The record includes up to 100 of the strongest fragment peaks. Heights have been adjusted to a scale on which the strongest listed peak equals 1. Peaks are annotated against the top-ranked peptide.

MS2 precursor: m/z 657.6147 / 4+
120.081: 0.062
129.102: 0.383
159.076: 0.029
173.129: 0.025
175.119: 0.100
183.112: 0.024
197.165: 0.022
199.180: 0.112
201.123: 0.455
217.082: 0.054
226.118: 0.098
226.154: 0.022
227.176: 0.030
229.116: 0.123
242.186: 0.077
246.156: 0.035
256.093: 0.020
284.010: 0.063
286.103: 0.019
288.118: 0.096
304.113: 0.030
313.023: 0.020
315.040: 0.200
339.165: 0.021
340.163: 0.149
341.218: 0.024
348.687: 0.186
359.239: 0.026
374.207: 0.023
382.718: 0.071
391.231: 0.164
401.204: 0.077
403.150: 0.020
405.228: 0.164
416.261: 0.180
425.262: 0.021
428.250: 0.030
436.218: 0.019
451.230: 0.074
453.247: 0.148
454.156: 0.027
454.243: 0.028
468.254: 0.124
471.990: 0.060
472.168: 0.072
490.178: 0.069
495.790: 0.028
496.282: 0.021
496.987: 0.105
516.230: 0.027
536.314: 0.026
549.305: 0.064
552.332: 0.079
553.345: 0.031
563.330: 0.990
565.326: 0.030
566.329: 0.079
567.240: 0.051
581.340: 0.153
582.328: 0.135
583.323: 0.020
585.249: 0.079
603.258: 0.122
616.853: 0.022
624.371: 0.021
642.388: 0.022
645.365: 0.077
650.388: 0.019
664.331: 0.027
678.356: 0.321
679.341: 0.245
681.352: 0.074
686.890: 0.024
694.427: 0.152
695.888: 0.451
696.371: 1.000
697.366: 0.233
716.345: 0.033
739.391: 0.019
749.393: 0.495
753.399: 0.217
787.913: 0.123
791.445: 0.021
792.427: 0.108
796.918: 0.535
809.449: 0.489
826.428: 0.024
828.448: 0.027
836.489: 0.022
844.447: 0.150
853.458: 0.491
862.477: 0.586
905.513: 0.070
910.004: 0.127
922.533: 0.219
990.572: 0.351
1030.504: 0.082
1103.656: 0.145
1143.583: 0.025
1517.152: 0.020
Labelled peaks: 175.12: y(1) +R, 246.16: y(2) +A, 359.24: y(3) +L, 416.26: y(4) +G, 563.33: y(5) +F, 678.36: y(6) +D, 749.39: y(7) +A, 862.48: y(8) +L, 990.57: y(9) +K, 495.79: y(9)²⁺, 1103.66: y(10) +L, 552.33: y(10)²⁺, 616.85: y(11)²⁺ +E, 645.37: y(12)²⁺ +G, 695.89: y(13)²⁺ +T, 753.40: y(14)²⁺ +D, 796.92: y(15)²⁺ +S, 853.46: y(16)²⁺ +I, 910.00: y(17)²⁺ +L, 229.12: b(2) +DL, 582.33: b(5) +KPQ, 696.37: b(6) +N, 348.69: b(6)²⁺, 809.45: b(7) +L, 405.23: b(7)²⁺, 922.53: b(8) +L, 787.91: y(15)-H2O²⁺, 844.45: y(16)-H2O²⁺, 679.34: b(6)-NH3, 791.45: b(7)-H2O, 792.43: b(7)-NH3, 905.51: b(8)-NH3, 201.12: a(2), 159.08: TG internal, 199.18: LL-CO internal, 217.08: DT internal, 226.12: PQ internal, 226.15: KP internal, 227.18: LL internal, 242.19: LK internal, 286.10: SDT-H2O internal, 288.12: TGE internal, 304.11: SDT internal, 340.16: PQN internal, 341.22: NLL internal, 401.20: TGEL internal, 428.25: GELK internal, 453.25: PQNL internal, 468.25: KPQN internal, 566.33: PQNLL internal, 120.08: immonium F
Call: DLKPQNLLISDTGELKLADFGLAR, secure, 99%
Precursor error: -1.3 ppm
Intensity explained: 77%
Protein: Cyclin-dependent kinase 14 (CDK14, O94921)
Location: 256-279
Order not shown by the fragments: D1-L2, K3-Q5

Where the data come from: Species of origin: Homo sapiens. Enzyme: trypsin. Fragmentation used: HCD.